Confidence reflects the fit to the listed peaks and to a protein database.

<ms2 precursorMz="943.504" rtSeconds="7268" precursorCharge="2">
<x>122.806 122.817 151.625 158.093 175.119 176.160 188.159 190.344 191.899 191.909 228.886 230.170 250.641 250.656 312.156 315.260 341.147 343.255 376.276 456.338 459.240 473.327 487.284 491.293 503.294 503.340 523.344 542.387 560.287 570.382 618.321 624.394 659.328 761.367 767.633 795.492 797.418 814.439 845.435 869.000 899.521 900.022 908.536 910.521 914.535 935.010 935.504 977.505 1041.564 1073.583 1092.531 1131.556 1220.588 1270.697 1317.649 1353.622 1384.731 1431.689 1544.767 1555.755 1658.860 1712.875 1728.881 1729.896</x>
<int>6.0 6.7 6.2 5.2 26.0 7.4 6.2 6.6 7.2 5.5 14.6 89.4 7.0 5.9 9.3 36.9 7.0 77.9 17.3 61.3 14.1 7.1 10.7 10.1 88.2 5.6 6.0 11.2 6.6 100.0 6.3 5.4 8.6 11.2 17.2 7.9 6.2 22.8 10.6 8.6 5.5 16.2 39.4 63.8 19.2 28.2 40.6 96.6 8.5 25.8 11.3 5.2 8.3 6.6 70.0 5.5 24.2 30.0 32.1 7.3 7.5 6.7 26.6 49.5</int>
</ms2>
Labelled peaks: 376.28 -> y(1), 523.34 -> y(2), 624.39 -> y(3), 1041.56 -> y(7), 459.24 -> b(2), 560.29 -> b(3), 845.44 -> b(5), 1131.56 -> b(8), 230.17 -> whole tag
Possible peptides:
1. (+229.16)-NDTWVTANMTFK(+229.16) (confidence 90%)
Mods: a TMT 6/10/11-plex tag on the N-terminus and a TMT 6/10/11-plex tag on K12 | Chemical formula: C79[13C]8H134N18[15N]2O24S | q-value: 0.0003 | Species: Lacticaseibacillus rhamnosus | Neutral mass: 1884.993 Da | Order not fixed by the main ion series: N1-D2, W4-V5, T6-N8

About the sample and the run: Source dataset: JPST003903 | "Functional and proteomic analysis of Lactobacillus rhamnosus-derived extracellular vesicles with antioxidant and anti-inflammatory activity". Derived from Lacticaseibacillus rhamnosus. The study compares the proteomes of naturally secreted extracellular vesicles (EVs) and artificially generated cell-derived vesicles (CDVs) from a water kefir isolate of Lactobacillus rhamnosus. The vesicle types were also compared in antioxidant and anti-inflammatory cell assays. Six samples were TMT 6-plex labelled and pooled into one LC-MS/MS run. The protease used was trypsin. Fragmentation was done with HCD.